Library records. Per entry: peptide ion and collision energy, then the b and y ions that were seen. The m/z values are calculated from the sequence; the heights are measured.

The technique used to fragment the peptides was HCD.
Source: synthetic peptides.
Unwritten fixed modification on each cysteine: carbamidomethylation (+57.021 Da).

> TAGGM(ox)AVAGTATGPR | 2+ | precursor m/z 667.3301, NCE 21
173.0921,5 [b2]
230.1135,2 [b3]
272.1717,3 [y2]
287.1350,3 [b4]
329.1932,13 [y3]
430.2408,9 [y4]
434.1704,11 [b5]
501.2780,10 [y5]
505.2075,15 [b6]
524.2662,5 [y11^2]
552.7770,5 [y12^2]
581.2877,32 [y13^2]
602.3256,7 [y6]
604.2759,42 [b7]
616.8062,5 [y14^2]
659.3471,57 [y7]
675.3130,24 [b8]
730.3842,100 [y8]
732.3345,4 [b9]
829.4526,34 [y9]
833.3822,5 [b10]
900.4897,23 [y10]
904.4193,3 [b11]
1005.4670,4 [b12]
1047.5251,4 [y11]
1104.5466,2 [y12]
1161.5681,7 [y13]

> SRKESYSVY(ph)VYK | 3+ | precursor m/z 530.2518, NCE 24
147.1128,30 [y1]
244.1404,3 [b2]
294.6586,7 [b5^2]
310.1761,13 [y2]
376.1903,60 [b6^2]
409.2445,9 [y3]
419.6909,40 [y6^2]
469.2405,24 [b8^2]
501.2226,10 [y7^2]
501.2780,7 [b4]
588.3100,14 [b5]
590.7554,43 [b9^2]
640.2896,71 [b10^2]
652.2742,83 [y4]
673.3074,4 [y10^2]
721.8212,27 [b11^2]
751.3426,69 [y5]
838.3746,100 [y6]
937.4738,3 [b8]
1001.4380,9 [y7]

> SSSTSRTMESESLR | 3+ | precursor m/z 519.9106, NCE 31
175.0713,15 [b2]
175.1190,5 [y1]
288.2030,1 [y2]
375.2350,8 [y3]
504.2776,3 [y4]
554.7744,2 [y9^2]
591.3097,12 [y5]
598.2904,18 [y10^2]
648.8143,28 [y11^2]
692.3303,100 [y12^2]
707.3318,2 [b7]
720.3522,6 [y6]
735.8463,17 [y13^2]
851.3928,1 [y7]
952.4404,2 [y8]

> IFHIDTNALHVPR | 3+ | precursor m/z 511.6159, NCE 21
254.6532,21 [y4^2]
261.1598,16 [b2]
272.1717,11 [y2]
311.1952,8 [y5^2]
346.7137,3 [y6^2]
371.2401,16 [y3]
398.2187,37 [b3]
454.2591,16 [y8^2]
456.7323,11 [b8^2]
508.2990,50 [y4]
511.7725,79 [y9^2]
513.2744,3 [b9^2]
568.3146,87 [y10^2]
581.8038,16 [b10^2]
621.3831,5 [y5]
626.3297,5 [b5]
631.3380,5 [b11^2]
636.8440,100 [y11^2]
710.3782,11 [y12^2]
841.4203,3 [b7]
912.4574,16 [b8]
1025.5415,5 [b9]

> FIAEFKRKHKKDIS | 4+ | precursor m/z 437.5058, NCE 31
106.0499,10 [y1]
110.0706,2 [imm(H)]
219.1339,2 [y2]
261.1598,6 [b2]
364.2085,3 [y6^2]
429.5946,10 [y10^3]
462.2558,3 [y4]
472.6088,5 [y11^3]
496.2878,100 [y12^3]
506.3065,2 [y8^2]
533.9825,31 [y13^3]
570.3540,5 [y9^2]
590.3508,4 [y5]
643.8882,18 [y10^2]
708.4095,12 [y11^2]
727.4097,1 [y6]
743.9281,13 [y12^2]

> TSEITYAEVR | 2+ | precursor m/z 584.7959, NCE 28
175.1190,5 [y1]
189.0870,18 [b2]
274.1874,6 [y2]
318.1296,36 [b3]
369.6927,3 [y6^2]
403.2299,14 [y3]
426.2347,1 [y7^2]
431.2137,8 [b4]
474.2671,25 [y4]
532.2613,4 [b5]
637.3304,41 [y5]
695.3246,3 [b6]
738.3781,100 [y6]
851.4622,38 [y7]
980.5048,24 [y8]
1067.5367,4 [y9]

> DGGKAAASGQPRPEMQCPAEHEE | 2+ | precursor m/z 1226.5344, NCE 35
277.1030,5 [y2]
358.1721,13 [b4]
414.1619,100 [y3]
429.2092,28 [b5]
500.2463,22 [b6]
543.2045,18 [y4]
571.2834,12 [b7]
614.2416,6 [y5]
658.3155,5 [b8]
711.2944,48 [y6]
805.3403,4 [y13^2]
843.3955,10 [b10]
871.3251,15 [y7]
976.9149,5 [y17^2]
1019.9571,10 [b20^2]
1047.9520,9 [y19^2]
1088.4866,36 [b21^2]
1096.5494,10 [b12]
1111.9995,5 [y20^2]
1153.0078,23 [b22^2]
1169.0210,25 [y22^2]
1322.6448,6 [b14]

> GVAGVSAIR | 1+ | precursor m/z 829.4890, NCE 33
175.1190,100 [y1]
228.1343,11 [b3]
285.1557,44 [b4]
288.2030,11 [y2]
359.2401,13 [y3]
384.2242,20 [b5]
446.2722,8 [y4]
471.2562,10 [b6]
542.2933,23 [b7]
602.3621,10 [y6]
655.3774,11 [b8]
673.3992,7 [y7]

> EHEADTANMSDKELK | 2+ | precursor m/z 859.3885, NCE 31
260.1969,13 [y2]
267.1088,100 [b2]
389.2395,17 [y3]
396.1514,70 [b3]
517.3344,23 [y4]
582.2155,23 [b5]
726.3378,23 [y13^2]
729.7937,20 [b13^2]
794.8672,53 [y14^2]
964.4768,23 [y8]
1136.5616,30 [y10]
1251.5885,20 [y11]
1322.6256,63 [y12]
1451.6682,53 [y13]

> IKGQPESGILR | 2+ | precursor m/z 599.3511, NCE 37
175.1190,15 [y1]
242.1863,10 [b2]
288.2030,3 [y2]
299.2078,3 [b3]
386.2216,3 [y7^2]
458.3085,4 [y4]
542.8091,19 [y10^2]
545.3406,19 [y5]
674.3832,5 [y6]
771.4359,100 [y7]
899.4945,7 [y8]
956.5160,90 [y9]
1084.6110,3 [y10]

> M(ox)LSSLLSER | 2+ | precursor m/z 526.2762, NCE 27
175.1190,3 [y1]
261.1267,39 [b2]
304.1616,3 [y2]
348.1588,9 [b3]
391.1936,18 [y3]
435.1908,2 [b4]
504.2776,20 [y4]
548.2748,2 [b5]
617.3617,10 [y5]
661.3589,1 [b6]
704.3937,33 [y6]
791.4258,100 [y7]
904.5098,10 [y8]

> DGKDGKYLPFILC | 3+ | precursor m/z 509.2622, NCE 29
179.0485,100 [y1]
292.1326,26 [y2]
301.1506,1 [b3]
416.1776,3 [b4]
439.2243,3 [b8^2]
487.7507,2 [b9^2]
552.2850,3 [y4]
561.2849,20 [b10^2]
601.2940,2 [b6]
617.8270,22 [b11^2]
649.3378,3 [y5]
674.3690,3 [b12^2]
764.3574,1 [b7]
877.4414,7 [b8]
1121.5626,4 [b10]
1234.6466,3 [b11]

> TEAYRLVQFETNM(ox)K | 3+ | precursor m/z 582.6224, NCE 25
147.1128,11 [y1]
231.0975,35 [b2]
294.1482,3 [y2]
302.1347,4 [b3]
367.6952,3 [b6^2]
393.1786,2 [y6^2]
408.1911,3 [y3]
417.2294,4 [b7^2]
457.2078,2 [y7^2]
481.2587,7 [b8^2]
509.2388,9 [y4]
619.3142,2 [b10^2]
638.2814,7 [y5]
722.8663,10 [y11^2]
734.3832,6 [b6]
758.3848,100 [y12^2]
785.3498,14 [y6]
822.9061,12 [y13^2]
833.4516,7 [b7]
913.4084,7 [y7]
961.5101,6 [b8]